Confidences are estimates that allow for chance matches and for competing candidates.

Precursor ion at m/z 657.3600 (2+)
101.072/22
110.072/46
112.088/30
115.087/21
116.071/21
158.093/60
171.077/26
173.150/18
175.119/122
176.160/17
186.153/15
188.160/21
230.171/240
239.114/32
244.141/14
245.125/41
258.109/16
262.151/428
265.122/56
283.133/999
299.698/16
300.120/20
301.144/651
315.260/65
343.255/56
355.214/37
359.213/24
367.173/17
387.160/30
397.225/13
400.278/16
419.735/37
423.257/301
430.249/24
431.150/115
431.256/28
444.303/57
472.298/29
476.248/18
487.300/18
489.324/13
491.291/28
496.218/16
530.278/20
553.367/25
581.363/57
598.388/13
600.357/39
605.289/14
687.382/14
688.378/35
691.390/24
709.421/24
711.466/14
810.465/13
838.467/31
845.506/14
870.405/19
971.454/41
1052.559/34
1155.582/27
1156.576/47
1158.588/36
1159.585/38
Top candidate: (+229.16)-ITHQEVDSR (confidence 99%)
PTMs: a TMT 6/10/11-plex tag on the N-terminus; Chemical formula: C52[13C]4H93N16[15N]O19; Monoisotopic mass: 1312.6938 Da; Mass error: +8.8 ppm; Backbone bonds with an ion: 7 of 8; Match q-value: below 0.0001
Fragment assignments:
101.072: imm(Q)
110.072: imm(H)
112.088: imm(R-NH3)
158.093: y1-NH3+
175.119: y1+
230.171: whole tag
244.141: y2-H2O+
245.125: y2-NH3+
262.151: y2+
315.260: a1+
343.255: b1+
355.214: b4++
367.173: internal-THQ
419.735: b5++
444.303: b2+
476.248: y4+
496.218: internal-THQE
553.367: a3+
581.363: b3+
605.289: y5+
709.421: b4+
810.465: a5+
838.467: b5+
870.405: y7+
971.454: y8+
1052.559: b7+

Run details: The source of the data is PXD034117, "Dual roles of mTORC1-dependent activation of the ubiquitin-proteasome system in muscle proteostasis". The sample material stems from Mus musculus. The sample: material: skeletal muscle. The sample was digested using trypsin. What were the spectra measured on? Q Exactive HF.